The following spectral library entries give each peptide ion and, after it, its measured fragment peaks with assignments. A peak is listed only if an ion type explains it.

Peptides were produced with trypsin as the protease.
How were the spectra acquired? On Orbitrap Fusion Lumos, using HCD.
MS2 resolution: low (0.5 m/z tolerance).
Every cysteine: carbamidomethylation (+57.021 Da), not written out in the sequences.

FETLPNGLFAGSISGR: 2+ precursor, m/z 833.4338
(175.05,8) (y1)
(249.14,7) (a2)
(259.06,6) (b2-H2O)
(277.07,20) (b2)
(360.19,23) (b3-H2O)
(378.20,24) (b3)
(445.31,9) (y9-H2O++)
(473.30,7) (b4-H2O)
(571.27,6) (b5-NH3)
(576.30,10) (y6)
(588.55,11) (y12++)
(647.33,13) (y7)
(684.41,6) (b6-H2O)
(794.49,15) (y8)
(964.50,8) (y10)
(1078.63,7) (y11)
(1079.48,6) (y11 isotope)
(1158.68,6) (y12-NH3)
(1175.66,100) (y12)
(1176.64,53) (y12 isotope)
Conf.: 0.99

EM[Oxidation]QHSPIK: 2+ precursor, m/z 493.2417
(259.08,10) (b2-H2O)
(277.11,7) (b2)
(357.25,20) (y3)
(388.24,6) (b3-NH3)
(405.12,4) (b3)
(428.90,16) (y7++)
(444.32,29) (y4)
(445.43,6) (y4 isotope)
(484.48,100) (precursor-H2O++)
(563.33,5) (y5-H2O)
(581.39,14) (y5)
(582.36,4) (y5 isotope)
(611.32,18) (b5-H2O)
(629.31,10) (b5)
(691.43,7) (y6-H2O)
(692.43,10) (y6-NH3)
(709.38,15) (y6)
(710.36,6) (y6 isotope)
(821.39,12) (b7-H2O)
(839.37,11) (b7)
(840.33,5) (b7 isotope)
Conf.: 0.99

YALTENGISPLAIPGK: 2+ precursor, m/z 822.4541
(204.20,9) (y2)
(207.11,10) (a2)
(235.11,24) (b2)
(301.24,100) (y3)
(348.16,6) (b3)
(414.29,16) (y4)
(415.23,4) (y4 isotope)
(431.18,5) (b4-H2O)
(449.24,4) (b4)
(485.38,5) (y5)
(550.33,4) (a5)
(560.25,4) (b5-H2O)
(695.55,17) (y7)
(696.53,5) (y7 isotope)
(732.38,4) (b7-NH3)
(749.41,6) (b7)
(782.51,23) (y8)
(783.48,7) (y8 isotope)
(895.59,8) (y9)
(896.59,4) (y9 isotope)
(931.47,3) (b9-H2O)
(952.61,10) (y10)
(953.61,4) (y10 isotope)
(1066.67,10) (y11)
(1067.68,6) (y11 isotope)
(1195.71,11) (y12)
(1196.73,7) (y12 isotope)
(1296.78,8) (y13)
(1297.73,6) (y13 isotope)
Conf.: 0.99

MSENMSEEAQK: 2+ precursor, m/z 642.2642
(191.09,30) (a2)
(201.08,27) (b2-H2O)
(219.12,21) (b2)
(275.21,16) (y2)
(330.16,28) (b3-H2O)
(346.29,44) (y3)
(444.25,21) (b4-H2O)
(457.26,8) (y4-H2O)
(462.17,15) (b4)
(475.28,33) (y4)
(593.30,10) (b5)
(604.29,40) (y5)
(605.26,15) (y5 isotope)
(673.29,11) (y6-H2O)
(691.35,100) (y6)
(692.36,34) (y6 isotope)
(822.40,50) (y7)
(823.40,17) (y7 isotope)
(919.38,21) (y8-NH3)
(936.49,79) (y8)
(937.49,41) (y8 isotope)
(1047.50,11) (y9-H2O)
(1048.44,19) (y9-NH3)
(1065.43,48) (y9)
(1066.50,17) (y9 isotope)
(1135.52,21) (y10-NH3)
(1136.57,13) (y10-NH3 isotope)
(1152.48,71) (y10)
(1153.52,42) (y10 isotope)
Conf.: 0.99

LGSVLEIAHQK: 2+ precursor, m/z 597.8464
(171.08,22) (b2)
(240.18,24) (b3-H2O)
(258.14,28) (b3)
(275.22,9) (y2)
(329.22,13) (a4)
(339.21,20) (b4-H2O)
(357.18,22) (b4)
(412.29,27) (y3)
(413.25,9) (y3 isotope)
(419.77,14) (y7++)
(442.35,9) (a5)
(469.45,14) (y8++)
(483.26,26) (y4)
(484.21,9) (y4 isotope)
(541.55,23) (y10++)
(707.42,12) (y6-H2O)
(725.50,66) (y6)
(726.44,20) (y6 isotope)
(838.53,100) (y7)
(839.52,38) (y7 isotope)
(937.64,13) (y8)
(1024.65,18) (y9)
(1081.62,31) (y10)
(1082.70,13) (y10 isotope)
Conf.: 0.99

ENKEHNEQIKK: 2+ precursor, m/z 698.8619
(516.25,14) (y4)
(690.23,100) (precursor-H2O++)
(896.55,23) (y7)
(1122.55,16) (b9)
Conf.: 0.95